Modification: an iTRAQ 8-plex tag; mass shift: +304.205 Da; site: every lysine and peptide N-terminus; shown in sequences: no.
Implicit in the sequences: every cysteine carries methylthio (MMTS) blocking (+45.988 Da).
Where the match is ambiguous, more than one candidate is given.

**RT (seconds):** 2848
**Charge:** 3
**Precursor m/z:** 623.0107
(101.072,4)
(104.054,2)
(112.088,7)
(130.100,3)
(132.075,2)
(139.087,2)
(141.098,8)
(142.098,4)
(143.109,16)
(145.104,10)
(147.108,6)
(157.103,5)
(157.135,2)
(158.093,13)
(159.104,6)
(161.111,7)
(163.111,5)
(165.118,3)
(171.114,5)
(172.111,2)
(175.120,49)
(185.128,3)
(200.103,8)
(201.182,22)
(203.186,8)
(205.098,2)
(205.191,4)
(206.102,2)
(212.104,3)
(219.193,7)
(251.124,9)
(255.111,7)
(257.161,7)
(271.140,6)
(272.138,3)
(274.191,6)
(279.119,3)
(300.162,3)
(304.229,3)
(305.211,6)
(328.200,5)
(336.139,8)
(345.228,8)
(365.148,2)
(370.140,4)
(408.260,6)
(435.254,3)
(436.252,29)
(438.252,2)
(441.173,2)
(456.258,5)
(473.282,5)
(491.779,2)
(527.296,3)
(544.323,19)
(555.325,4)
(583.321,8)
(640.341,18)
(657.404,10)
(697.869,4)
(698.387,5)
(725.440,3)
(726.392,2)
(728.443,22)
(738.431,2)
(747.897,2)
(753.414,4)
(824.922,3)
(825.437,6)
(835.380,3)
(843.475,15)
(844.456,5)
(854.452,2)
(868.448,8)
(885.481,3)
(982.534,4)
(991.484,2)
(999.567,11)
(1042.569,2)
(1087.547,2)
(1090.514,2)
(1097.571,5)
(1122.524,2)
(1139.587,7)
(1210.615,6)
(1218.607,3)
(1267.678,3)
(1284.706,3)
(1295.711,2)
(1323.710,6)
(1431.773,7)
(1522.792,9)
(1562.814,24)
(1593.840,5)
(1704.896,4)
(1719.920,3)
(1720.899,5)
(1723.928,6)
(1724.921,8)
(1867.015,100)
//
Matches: {"MFGIDRDAIAQAVR": "99%"}
Elemental formula: C74[13C]7H135N24[15N]O23S | Calculated mass: 1866.0089 Da | Error: +0.8 ppm | Cleavages seen: 13 of 13 | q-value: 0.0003 | Source protein: Transketolase (TKT, P29401) | Stretches of unproven order: none
What each peak is:
- 101.07: immonium Q
- 104.05: immonium M
- 112.09: immonium R-NH3
- 157.14: internal AI-CO
- 158.09: y1-NH3
- 171.11: internal GI
- 175.12: y1
- 185.13: internal AI
- 200.10: internal AQ
- 205.10: internal FG
- 257.16: y2-NH3
- 271.14: internal AQA
- 274.19: y2
- 305.21: whole tag
- 328.20: y3-NH3
- 345.23: y3
- 408.26: a1
- 436.25: b1
- 456.26: y4-NH3
- 473.28: y4
- 491.78: y9-NH3++
- 527.30: y5-NH3
- 544.32: y5
- 555.33: a2
- 583.32: b2
- 640.34: b3
- 657.40: y6
- 697.87: b10++
- 728.44: y7
- 753.41: b4
- 843.48: y8
- 868.45: b5
- 982.53: y9-NH3
- 999.57: y9
- 1097.57: y10-NH3
- 1139.59: b7
- 1210.62: b8
- 1267.68: y12-NH3
- 1284.71: y12
- 1295.71: a9
- 1323.71: b9
- 1431.77: y13
- 1522.79: b11
- 1593.84: b12
- 1867.02: p

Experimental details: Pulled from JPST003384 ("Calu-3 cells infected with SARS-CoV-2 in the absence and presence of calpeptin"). Biological source: Homo sapiens. Sample conditions: strain: Calu-3; material: cells. The enzyme used for digestion was trypsin. Spectrometer: TripleTOF 5600.